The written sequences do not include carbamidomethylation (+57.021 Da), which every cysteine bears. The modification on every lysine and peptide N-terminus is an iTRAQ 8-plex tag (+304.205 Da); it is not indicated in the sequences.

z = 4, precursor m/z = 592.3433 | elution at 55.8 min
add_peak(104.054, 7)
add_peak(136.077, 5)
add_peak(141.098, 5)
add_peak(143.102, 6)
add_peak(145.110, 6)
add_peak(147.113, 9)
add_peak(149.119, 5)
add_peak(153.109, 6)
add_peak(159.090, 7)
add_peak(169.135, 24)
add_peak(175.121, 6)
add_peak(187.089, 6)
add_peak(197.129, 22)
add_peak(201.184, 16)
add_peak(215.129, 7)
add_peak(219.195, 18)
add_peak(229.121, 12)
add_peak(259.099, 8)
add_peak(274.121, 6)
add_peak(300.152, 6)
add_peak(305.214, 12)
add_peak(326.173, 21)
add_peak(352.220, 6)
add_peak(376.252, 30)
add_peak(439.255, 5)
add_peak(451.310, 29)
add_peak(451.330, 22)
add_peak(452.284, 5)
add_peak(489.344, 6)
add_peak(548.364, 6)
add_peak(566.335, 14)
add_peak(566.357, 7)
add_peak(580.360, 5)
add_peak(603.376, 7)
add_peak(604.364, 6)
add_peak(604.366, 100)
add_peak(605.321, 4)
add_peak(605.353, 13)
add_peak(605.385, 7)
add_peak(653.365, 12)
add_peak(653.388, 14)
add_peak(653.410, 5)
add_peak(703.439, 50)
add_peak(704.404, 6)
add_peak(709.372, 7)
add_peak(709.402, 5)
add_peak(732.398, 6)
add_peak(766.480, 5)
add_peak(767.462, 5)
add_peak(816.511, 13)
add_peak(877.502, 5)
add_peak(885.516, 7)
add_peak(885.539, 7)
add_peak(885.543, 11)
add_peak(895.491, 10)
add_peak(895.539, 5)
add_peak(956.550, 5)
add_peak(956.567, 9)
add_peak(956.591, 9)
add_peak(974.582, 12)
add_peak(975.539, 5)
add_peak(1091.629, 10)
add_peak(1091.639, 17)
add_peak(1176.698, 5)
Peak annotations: {"104.054": "imm M", "274.121": "internal-AMA", "305.214": "cleaved tag", "326.173": "internal-PVE", "376.252": "b1+", "439.255": "y5-H2O++", "451.310": "y1+", "566.335": "y2+", "604.364": "b3+", "653.388": "y3+", "703.439": "b4+", "732.398": "y11++", "816.511": "b5+", "877.502": "y5-H2O+", "885.539": "b6-H2O+", "895.491": "y5+", "956.567": "b7-H2O+", "974.582": "b7+", "1091.629": "y7+"}
Suggested sequence: ALDVLSAMAVPVELSDK
P(correct): 0.99
Could also be: none
Mods: only the fixed ones; Theoretical neutral mass: 2365.3388 Da; Intensity explained: 36%; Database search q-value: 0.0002; Precursor neutral mass: 2365.344 Da; Residues whose order the peaks leave open: L2-D3, M8-V10, P11-V12, E13-L14

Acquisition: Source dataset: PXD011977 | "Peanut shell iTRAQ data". The material is from Arachis hypogaea. Proteolysis was carried out with trypsin. What were the spectra measured on? TripleTOF 5600.